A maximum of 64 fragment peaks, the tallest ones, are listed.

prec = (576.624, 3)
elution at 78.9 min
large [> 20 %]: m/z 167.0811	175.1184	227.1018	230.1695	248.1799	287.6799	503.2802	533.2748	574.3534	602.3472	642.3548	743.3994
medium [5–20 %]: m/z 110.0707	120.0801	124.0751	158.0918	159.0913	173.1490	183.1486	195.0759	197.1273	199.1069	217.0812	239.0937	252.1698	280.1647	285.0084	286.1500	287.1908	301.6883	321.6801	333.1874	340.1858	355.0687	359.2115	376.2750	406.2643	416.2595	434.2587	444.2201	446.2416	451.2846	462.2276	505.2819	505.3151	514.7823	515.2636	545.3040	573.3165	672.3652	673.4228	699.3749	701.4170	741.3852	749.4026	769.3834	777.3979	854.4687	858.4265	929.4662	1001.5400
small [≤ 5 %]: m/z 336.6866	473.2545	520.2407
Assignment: [TMT6plex]-GFS[Phospho]VVADTPELQR
Probability correct: 99%
Elemental formula: C70[13C]4H120N18[15N]O26P
Calculated mass: 1726.8494 Da
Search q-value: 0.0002
Source protein: LIM and SH3 domain protein 1 (LASP1, Q14847)
Location: 97-109
Precursor neutral mass: 1726.850 Da
Residues whose order the peaks leave open: S3-V5, L11-Q12
Fragment annotation:
m/z 175.1184: y1
m/z 416.2595: y3
m/z 545.3040: y4
m/z 642.3548: y5
m/z 321.6801: y5^2+
m/z 743.3994: y6
m/z 858.4265: y7
m/z 929.4662: y8
m/z 287.1908: b1
m/z 434.2587: b2
m/z 158.0918: y1-NH3
m/z 286.1500: y2-NH3
m/z 503.2802: b3-H3PO4
m/z 602.3472: b4-H3PO4
m/z 701.4170: b5-H3PO4
m/z 406.2643: a2
m/z 340.1858: internal PEL
m/z 120.0801: Imm-F
m/z 230.1695: whole tag

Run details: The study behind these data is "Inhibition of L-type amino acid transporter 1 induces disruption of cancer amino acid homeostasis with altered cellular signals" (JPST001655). organism=Homo sapiens. Sample details: material: biliary tract cancer cells; strain: KKU-100; time: 15 min; extract: Fe(III)-IMAC phosphopeptide enrichment. Protease: trypsin. Analysis was carried out on Q Exactive.